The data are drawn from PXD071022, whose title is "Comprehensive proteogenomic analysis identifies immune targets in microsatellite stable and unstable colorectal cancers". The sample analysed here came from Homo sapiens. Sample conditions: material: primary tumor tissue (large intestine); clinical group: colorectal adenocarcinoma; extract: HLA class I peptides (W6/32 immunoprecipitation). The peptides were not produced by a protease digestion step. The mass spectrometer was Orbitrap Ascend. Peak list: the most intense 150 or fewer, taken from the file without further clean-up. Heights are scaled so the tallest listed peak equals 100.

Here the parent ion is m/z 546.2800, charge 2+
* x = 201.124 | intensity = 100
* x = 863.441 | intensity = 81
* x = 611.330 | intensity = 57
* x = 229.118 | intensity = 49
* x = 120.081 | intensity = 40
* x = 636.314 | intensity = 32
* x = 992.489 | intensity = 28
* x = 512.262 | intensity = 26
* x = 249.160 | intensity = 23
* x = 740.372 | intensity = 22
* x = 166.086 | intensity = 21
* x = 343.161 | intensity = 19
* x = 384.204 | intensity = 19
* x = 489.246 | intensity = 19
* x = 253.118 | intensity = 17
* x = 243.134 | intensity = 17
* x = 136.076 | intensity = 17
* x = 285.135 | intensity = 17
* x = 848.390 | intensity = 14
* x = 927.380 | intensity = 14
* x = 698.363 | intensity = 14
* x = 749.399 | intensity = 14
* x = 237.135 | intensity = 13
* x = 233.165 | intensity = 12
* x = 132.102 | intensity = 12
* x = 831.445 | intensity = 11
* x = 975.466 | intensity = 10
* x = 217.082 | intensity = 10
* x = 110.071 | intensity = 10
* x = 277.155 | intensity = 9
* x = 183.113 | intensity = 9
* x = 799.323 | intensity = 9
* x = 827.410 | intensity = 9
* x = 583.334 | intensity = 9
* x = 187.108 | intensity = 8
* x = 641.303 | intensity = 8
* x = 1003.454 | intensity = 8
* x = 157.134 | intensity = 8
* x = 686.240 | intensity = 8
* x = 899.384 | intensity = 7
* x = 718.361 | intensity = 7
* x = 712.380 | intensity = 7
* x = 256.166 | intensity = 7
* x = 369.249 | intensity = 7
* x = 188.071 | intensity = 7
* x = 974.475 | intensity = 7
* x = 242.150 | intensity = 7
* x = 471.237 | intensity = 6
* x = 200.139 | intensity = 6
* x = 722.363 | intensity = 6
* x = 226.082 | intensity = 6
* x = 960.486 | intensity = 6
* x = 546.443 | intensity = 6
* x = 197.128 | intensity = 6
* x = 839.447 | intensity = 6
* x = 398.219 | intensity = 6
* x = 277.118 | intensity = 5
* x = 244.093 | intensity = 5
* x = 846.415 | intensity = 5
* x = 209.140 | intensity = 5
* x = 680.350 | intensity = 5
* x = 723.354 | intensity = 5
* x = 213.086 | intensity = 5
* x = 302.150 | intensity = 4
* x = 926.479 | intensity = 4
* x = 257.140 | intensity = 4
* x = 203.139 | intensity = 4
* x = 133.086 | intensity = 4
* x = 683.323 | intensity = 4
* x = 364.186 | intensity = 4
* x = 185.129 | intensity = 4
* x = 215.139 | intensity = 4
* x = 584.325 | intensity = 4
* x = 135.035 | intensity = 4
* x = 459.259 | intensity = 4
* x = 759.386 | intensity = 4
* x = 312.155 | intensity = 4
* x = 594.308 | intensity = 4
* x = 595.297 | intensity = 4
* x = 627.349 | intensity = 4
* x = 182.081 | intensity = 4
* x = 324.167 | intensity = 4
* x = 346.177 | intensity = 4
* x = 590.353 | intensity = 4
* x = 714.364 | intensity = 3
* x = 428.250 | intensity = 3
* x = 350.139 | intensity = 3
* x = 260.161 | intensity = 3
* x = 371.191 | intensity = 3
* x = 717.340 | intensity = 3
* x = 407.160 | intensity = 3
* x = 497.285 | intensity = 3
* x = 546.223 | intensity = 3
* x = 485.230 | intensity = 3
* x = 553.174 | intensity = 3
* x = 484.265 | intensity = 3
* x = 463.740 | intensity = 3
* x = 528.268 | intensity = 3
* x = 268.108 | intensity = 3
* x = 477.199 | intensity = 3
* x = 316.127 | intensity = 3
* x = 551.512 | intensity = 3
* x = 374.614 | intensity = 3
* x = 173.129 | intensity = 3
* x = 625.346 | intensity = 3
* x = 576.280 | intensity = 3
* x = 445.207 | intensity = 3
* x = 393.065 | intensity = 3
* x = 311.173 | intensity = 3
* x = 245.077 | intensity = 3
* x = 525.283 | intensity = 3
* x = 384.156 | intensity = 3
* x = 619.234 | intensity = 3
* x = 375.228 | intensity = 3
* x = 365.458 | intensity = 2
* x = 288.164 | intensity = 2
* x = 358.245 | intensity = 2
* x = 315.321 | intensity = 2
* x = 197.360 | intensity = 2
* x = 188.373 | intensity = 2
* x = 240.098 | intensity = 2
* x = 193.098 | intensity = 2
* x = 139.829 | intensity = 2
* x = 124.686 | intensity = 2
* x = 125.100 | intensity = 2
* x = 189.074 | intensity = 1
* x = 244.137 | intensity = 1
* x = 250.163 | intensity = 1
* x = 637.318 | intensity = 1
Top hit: VENIFHVSF
Match probability: 99%
Not ruled out: none
Elemental formula: C52H74N12O14
Calculated mass: 1090.5447 Da
Mass error: +0.6 ppm
Matched intensity: 53%
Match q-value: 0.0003
Species: Homo sapiens
Ion assignments: y1+ at 166.086, y2+ at 253.118, y4+ at 489.246, y5+ at 636.314, y6+ at 749.399, y7+ at 863.441, y8+ at 992.489, b2+ at 229.118, b3+ at 343.161, b6+ at 740.372, b7+ at 839.447, b8+ at 926.479, b8++ at 463.740, y4-H2O+ at 471.237, y7-NH3+ at 846.415, y8-H2O+ at 974.475, y8-NH3+ at 975.466, b6-H2O+ at 722.363, a2+ at 201.124, a6+ at 712.380, internal VS at 187.108, internal HV-CO at 209.140, internal EN-H2O at 226.082, internal HV at 237.135, internal EN at 244.093, internal FH-CO at 257.140, internal FH at 285.135, internal HVS at 324.167, internal FHV at 384.204, internal IFH at 398.219, internal IFHV at 497.285, internal NIFH at 512.262, immonium H at 110.071, immonium F at 120.081, y5+ M+1 at 637.318